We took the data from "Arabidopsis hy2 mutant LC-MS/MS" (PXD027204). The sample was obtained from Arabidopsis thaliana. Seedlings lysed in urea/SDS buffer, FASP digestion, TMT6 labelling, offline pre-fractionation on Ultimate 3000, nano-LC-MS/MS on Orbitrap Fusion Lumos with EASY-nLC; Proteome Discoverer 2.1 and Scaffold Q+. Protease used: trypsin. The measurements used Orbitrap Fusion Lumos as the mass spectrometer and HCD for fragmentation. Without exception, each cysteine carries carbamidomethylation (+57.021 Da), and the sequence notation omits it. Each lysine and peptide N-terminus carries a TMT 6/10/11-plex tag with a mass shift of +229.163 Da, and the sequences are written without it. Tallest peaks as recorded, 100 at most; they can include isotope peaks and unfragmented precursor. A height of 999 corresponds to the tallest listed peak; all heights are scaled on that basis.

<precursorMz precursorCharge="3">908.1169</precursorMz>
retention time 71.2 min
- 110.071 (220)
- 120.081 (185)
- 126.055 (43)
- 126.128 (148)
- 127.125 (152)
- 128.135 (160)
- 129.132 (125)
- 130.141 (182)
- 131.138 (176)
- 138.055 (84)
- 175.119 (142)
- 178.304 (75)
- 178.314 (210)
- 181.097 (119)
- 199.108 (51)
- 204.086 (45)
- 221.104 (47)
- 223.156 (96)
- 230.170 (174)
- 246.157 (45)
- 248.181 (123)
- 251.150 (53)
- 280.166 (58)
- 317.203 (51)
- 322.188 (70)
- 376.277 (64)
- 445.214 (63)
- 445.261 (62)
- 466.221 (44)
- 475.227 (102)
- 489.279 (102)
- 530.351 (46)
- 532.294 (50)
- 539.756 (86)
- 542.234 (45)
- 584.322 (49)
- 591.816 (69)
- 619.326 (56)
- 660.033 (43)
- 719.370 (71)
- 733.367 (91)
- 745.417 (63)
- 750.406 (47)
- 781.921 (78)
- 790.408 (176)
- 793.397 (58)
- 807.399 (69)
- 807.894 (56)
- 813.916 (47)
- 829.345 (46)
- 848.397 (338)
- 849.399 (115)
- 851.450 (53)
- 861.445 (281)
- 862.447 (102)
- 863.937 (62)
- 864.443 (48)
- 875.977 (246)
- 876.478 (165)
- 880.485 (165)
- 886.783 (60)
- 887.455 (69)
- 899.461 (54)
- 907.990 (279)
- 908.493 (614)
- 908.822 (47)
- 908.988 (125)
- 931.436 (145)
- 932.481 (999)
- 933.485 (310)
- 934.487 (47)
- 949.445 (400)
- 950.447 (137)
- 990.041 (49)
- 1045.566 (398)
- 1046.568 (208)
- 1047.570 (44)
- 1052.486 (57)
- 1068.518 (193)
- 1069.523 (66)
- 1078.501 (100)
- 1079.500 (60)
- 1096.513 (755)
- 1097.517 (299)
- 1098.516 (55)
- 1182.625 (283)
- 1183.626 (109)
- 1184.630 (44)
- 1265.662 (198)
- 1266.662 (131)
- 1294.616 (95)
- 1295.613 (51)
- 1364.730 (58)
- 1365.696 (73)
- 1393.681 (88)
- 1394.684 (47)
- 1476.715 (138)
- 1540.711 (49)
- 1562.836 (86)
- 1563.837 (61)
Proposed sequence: SQSSNDTFPTVM[+15.9949]HIAAATEINSR - 0.99
Modifications: oxidation on M12
Molecular formula: C111[13C]4H185N32[15N]O41S
Precursor error: +2.1 ppm
Explained intensity: 72%
Bonds covered: 18 of 22
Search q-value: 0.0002
Peaks accounted for:
y9	932.481
b8	1096.513
b7	949.445
y10	1045.566
b6	848.397
y9 M+1	933.485
b8 M+1	1097.517
y11	1182.625
y8	861.445
imm H	110.071
y10 M+1	1046.568
y12-CH4SO	1265.662
a8	1068.518
imm F	120.081
reporter	130.141
y7	790.408
reporter	131.138
tag ion	230.170
reporter	128.135
reporter	127.125
reporter	126.128
y1	175.119
b12-CH4SO	1476.715
b7 M+1	950.447
y12-CH4SO M+1	1266.662
reporter	129.132
internal PT-H2O	181.097
b6 M+1	849.399
y11 M+1	1183.626
y4	489.279
y8 M+1	862.447
b8-H2O	1078.501
internal HI-CO	223.156
b10	1294.616
b5	733.367
b11	1393.681
y15-CH4SO	1562.836
y15-CH4SO++	781.921
a11	1365.696
y6	719.370
internal HIA	322.188
y16++	887.455
y11++	591.816
a8 M+1	1069.523
internal PTVM[+15.9949]	445.214
b2	445.261
y15-CH4SO M+1	1563.837
parent-CH4SO+++	886.783
b8-H2O M+1	1079.500
y13-CH4SO	1364.730
b4	619.326
b8 M+2	1098.516
internal HI	251.150
b1	317.203
b10 M+1	1295.613
internal PT	199.108
b3	532.294
b12	1540.711
b11 M+1	1394.684
y9 M+2	934.487
y15++	813.916
y10 M+2	1047.570
y11 M+2	1184.630